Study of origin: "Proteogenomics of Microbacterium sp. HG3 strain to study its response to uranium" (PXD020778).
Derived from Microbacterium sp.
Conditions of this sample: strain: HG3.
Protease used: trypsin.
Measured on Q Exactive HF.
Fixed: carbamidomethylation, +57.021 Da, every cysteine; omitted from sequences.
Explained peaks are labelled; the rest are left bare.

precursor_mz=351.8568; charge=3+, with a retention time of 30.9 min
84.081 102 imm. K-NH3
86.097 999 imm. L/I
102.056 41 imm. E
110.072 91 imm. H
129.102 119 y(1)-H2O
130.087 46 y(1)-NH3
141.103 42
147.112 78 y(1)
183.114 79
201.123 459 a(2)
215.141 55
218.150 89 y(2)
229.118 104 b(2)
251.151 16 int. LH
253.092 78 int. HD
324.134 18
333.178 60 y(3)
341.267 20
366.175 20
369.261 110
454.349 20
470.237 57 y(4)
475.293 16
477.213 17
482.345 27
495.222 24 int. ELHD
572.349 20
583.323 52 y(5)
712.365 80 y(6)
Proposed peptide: LDLELHDAK
How sure: 99%
Next best: nothing close
Intensity explained: 85%
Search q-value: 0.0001
Observed mass: 1052.549 Da